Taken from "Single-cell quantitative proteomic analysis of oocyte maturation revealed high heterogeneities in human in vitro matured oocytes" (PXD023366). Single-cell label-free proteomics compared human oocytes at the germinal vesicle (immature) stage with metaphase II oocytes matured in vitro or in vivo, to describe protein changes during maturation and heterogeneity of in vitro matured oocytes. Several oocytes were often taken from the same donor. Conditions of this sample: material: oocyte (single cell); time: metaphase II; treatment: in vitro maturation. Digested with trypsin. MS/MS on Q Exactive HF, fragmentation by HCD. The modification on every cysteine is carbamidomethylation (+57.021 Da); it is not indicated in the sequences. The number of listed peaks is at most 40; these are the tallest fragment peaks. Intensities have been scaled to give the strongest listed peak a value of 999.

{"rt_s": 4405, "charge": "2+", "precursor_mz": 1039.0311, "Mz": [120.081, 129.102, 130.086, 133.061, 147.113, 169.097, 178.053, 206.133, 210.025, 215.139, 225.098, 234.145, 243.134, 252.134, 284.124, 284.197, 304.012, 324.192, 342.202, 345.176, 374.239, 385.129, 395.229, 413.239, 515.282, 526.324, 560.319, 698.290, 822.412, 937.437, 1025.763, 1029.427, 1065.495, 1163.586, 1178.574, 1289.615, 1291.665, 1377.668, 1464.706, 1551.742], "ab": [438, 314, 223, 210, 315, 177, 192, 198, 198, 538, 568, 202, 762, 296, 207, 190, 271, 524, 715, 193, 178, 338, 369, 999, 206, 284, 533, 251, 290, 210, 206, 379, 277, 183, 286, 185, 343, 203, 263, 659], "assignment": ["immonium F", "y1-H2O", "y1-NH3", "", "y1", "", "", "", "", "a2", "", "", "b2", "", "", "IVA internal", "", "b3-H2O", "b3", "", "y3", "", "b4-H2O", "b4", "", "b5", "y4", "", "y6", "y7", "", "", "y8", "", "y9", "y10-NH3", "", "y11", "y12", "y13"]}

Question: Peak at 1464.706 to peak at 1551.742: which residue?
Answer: The gap amounts to 87.036; the matching residue is serine (S) at residue mass 87.032.

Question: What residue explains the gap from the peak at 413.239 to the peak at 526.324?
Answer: The gap is 113.085, which matches leucine or isoleucine (L/I), residue mass 113.084.

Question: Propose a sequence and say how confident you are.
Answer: EIVAISSAQLQDFDWQVK (99%)